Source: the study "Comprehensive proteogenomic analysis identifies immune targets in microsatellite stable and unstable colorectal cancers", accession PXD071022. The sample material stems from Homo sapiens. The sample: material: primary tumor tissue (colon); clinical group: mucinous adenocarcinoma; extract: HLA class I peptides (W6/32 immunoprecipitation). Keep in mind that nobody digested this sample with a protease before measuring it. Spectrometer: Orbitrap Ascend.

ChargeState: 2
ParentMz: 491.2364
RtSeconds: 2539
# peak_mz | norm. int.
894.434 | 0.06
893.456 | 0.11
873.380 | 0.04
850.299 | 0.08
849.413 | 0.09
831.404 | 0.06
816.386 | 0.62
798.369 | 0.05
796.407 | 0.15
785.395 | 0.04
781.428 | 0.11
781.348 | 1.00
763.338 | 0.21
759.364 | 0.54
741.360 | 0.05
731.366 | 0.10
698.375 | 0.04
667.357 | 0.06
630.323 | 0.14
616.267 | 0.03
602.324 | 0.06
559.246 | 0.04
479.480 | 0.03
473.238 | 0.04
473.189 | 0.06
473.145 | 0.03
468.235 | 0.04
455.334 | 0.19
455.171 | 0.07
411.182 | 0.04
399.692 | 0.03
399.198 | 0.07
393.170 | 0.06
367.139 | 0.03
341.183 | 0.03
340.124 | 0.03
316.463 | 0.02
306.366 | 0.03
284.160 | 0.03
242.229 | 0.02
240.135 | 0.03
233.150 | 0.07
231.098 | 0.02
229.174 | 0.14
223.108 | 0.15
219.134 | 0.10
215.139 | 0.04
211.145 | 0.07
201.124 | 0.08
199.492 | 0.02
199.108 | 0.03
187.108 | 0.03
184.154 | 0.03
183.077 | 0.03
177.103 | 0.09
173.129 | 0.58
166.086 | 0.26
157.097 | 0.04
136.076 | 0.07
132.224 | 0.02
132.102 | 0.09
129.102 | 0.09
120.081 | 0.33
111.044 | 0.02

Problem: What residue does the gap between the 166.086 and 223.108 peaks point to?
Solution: The spacing of 57.022 matches glycine (G), whose residue mass is 57.021.

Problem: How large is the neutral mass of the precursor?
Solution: The calculation (m/z − 1.00728) × 2 returns 980.458 Da.

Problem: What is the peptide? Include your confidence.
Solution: SLSRGEEGF (very high, 98%)

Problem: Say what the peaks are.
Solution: {"781.35": "y7", "816.39": "b8", "173.13": "a2", "759.36": "b7", "120.08": "immonium F", "166.09": "y1", "763.34": "y7-H2O", "223.11": "y2", "630.32": "b6", "731.37": "a7", "201.12": "b2", "894.43": "y8", "602.32": "a6", "798.37": "b8-H2O", "741.36": "b7-H2O", "399.69": "b8-H2O^2"}

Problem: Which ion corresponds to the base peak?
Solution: m/z: 781.348 | Ion: y7 | Description: the last 7 residues (SRGEEGF), charge 1+

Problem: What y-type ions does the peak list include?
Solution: y1, y2, y7 and y8.